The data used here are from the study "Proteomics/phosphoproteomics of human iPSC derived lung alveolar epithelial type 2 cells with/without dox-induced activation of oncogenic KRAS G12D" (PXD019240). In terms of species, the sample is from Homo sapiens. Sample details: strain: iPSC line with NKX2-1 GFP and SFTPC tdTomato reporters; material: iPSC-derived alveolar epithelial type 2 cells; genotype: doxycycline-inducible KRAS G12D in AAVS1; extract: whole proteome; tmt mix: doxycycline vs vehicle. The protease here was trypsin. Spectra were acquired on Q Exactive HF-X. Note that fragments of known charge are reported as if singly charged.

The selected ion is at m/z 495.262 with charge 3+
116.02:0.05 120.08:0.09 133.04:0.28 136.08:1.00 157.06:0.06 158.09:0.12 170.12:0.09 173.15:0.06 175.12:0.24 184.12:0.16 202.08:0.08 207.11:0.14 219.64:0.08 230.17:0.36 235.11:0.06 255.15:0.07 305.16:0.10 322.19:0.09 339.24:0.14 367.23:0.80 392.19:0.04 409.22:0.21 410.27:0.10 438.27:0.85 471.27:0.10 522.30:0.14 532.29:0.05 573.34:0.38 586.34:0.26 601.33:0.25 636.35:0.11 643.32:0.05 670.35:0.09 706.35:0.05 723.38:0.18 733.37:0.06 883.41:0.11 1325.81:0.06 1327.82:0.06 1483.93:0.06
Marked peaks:
mz,ion
175.12,y1
471.27,y5
643.32,y7
586.34,b4
158.09,y1-NH3
255.15,y2-NH3
392.19,y9-H2O++
230.17,whole tag
Proposed peptide: [TMT6plex]-LAGDPSAGDGAAPR
Confidence: 0.90
Alternative assignments: nothing close
Mods: a TMT 6/10/11-plex tag on the N-terminus
Chemical formula: C59[13C]4H103N18[15N]O22
Calculated mass: 1482.7630 Da
Intensity explained: 17%
Bonds covered: 4 of 13
Taxon: Homo sapiens
Residues whose order the peaks leave open: L1-D4, P5-A7, G8-D9, G10-P13